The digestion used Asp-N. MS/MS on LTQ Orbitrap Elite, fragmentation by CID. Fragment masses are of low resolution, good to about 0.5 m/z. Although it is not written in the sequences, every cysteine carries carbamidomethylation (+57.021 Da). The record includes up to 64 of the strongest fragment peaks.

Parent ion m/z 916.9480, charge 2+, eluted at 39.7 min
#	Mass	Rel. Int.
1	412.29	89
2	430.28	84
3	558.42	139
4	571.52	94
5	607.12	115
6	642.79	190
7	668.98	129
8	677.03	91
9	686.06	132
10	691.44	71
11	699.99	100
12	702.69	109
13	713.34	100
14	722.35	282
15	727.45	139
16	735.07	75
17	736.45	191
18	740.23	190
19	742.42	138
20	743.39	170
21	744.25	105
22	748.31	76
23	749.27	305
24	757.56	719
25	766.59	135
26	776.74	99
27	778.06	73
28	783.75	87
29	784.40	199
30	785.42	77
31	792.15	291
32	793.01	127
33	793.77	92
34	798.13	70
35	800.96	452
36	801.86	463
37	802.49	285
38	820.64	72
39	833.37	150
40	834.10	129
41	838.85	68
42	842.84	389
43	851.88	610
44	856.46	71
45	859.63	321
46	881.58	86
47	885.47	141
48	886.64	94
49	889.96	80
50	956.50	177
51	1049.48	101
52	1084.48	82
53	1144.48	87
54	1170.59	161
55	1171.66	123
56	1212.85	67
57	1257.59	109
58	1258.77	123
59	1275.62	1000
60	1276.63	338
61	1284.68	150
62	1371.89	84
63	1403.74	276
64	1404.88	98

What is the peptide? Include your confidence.
DDAKKPEKEENSAASTL
P(correct): 0.99
Other possibilities: none in contention

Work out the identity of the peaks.
1049.48	y10
1275.62	y12
1403.74	y13
766.59	y14^2+
801.86	y15^2+
859.63	y16^2+
430.28	b4
558.42	b5
784.40	b7
1170.59	b10
1284.68	b11
642.79	b11^2+
800.96	b15^2+
851.88	b16^2+
1257.59	y12-H2O
412.29	b4-H2O
757.56	b14^2+ or y14-H2O^2+
785.42	b7 13C
1171.66	b10 13C
1276.63	y12 13C
1404.88	y13 13C

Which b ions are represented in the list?
b4, b5, b7, b10, b11, b15 and b16.

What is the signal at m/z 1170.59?
What appears at m/z 1170.59 is b10, namely the first 10 residues (DDAKKPEKEE), charge 1+.